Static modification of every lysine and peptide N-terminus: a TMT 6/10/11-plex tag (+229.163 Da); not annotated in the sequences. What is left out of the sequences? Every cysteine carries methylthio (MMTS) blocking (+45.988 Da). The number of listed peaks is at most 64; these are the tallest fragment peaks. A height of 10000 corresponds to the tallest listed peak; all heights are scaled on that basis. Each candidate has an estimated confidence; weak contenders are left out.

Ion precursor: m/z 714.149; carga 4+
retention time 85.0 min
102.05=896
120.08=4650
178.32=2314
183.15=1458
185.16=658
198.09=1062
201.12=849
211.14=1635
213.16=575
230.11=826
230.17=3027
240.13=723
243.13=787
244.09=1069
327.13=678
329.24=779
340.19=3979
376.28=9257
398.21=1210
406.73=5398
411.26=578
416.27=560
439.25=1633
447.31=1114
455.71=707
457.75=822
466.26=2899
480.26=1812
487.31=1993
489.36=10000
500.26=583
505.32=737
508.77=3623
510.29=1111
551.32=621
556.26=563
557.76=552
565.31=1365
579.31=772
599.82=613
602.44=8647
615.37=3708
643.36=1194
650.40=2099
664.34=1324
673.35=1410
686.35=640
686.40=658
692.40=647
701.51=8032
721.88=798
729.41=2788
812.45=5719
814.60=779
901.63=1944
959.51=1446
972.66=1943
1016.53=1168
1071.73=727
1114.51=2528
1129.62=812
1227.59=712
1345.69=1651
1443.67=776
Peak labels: y1 = 376.28, y2 = 489.36, y3 = 602.44, y4 = 701.51, y5 = 814.60, y6 = 901.63, y7 = 972.66, y8 = 1071.73, b1 = 329.24, b2 = 416.27, b3 = 487.31, b4 = 615.37, b5 = 729.41, b8 = 1114.51, b9 = 1227.59, b11 = 1443.67, b6-H3PO4 = 812.45, b7-H3PO4 = 959.51, b8-H3PO4 = 1016.53, b9-H3PO4 = 1129.62, b11-H3PO4 = 1345.69, internal PL-CO = 183.15, internal IV-CO = 185.16, internal IS = 201.12, internal PL = 211.14, internal IV = 213.16, internal LE = 243.13, internal EPL = 340.19, internal PLEV = 439.25, internal PLEVA = 510.29, immonium E = 102.05, immonium F = 120.08, intact tag = 230.17
Top hit: VSAQNT[Phospho]FGISEPLEVASIVIIK
Assignment confidence: 99%
Mods: phosphorylation on T6 | Formula: C121[13C]8H216N27[15N]2O40P | Calculated mass: 2852.5706 Da | Matched intensity: 69% | Bonds covered: 16 of 21 | Taxon: Mus musculus | Observed mass: 2852.567 Da | Residues the ladder does not order: T6-G8, S10-E11, P12-E14

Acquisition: The sample was taken from Mus musculus. Digestion: trypsin. Recorded on Orbitrap Fusion Lumos.